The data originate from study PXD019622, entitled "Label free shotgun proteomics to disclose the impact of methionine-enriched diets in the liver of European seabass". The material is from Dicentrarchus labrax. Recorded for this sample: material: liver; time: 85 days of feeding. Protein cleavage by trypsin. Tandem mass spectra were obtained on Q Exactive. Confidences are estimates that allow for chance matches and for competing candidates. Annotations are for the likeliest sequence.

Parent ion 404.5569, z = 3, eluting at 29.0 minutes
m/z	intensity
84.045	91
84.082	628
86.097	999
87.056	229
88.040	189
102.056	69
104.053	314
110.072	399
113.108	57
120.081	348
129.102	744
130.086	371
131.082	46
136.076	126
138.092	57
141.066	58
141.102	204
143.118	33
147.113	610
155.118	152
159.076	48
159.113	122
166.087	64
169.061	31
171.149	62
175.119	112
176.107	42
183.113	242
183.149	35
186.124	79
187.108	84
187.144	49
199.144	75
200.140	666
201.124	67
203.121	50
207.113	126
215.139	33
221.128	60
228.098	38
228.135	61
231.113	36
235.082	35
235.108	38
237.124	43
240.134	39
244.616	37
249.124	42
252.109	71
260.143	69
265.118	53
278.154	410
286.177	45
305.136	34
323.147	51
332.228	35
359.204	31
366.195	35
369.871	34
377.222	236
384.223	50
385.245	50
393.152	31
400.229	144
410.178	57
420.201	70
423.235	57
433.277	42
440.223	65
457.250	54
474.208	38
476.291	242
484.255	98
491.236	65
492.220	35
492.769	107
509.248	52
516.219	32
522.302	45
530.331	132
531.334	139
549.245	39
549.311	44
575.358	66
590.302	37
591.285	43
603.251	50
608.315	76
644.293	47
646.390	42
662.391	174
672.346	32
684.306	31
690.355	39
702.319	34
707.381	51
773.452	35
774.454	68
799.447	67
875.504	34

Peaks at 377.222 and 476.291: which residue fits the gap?
With a residue mass of 99.068, valine (V) matches the gap of 99.069.

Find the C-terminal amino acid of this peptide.
K, lysine.

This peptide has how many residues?
The peptide has 11 residues.

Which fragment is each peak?
m/z 86.10: imm(L/I)
m/z 129.10: y1-H2O
m/z 200.14: a2
m/z 84.08: imm(K-NH3)
m/z 147.11: y1
m/z 278.15: y2
m/z 110.07: imm(H)
m/z 130.09: y1-NH3
m/z 104.05: imm(M)
m/z 476.29: y4
m/z 377.22: y3
m/z 87.06: a1
m/z 662.39: y6
m/z 400.23: y7^2+
m/z 492.77: y9^2+
m/z 484.26: y9-NH3^2+
m/z 199.14: int VV
m/z 252.11: int NH
m/z 260.14: y2-H2O
m/z 799.45: y7
m/z 575.36: y5
m/z 171.15: int VV-CO
m/z 228.14: b2
m/z 410.18: int ANHS
m/z 423.24: int HSVV
m/z 457.25: y8^2+
m/z 323.15: int ANH
m/z 385.25: int SVVV
m/z 286.18: int SVV
m/z 549.31: y10^2+

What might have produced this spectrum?
NLANHSVVVMK
Reliability: confident, 99%
Lower-ranked matches: none
Probable co-eluting peptide: VSFTGSVPTGKK (3+, m/z 403.23): b2 187.11, y3 332.23, y4 433.28, y5 530.33, y8 773.45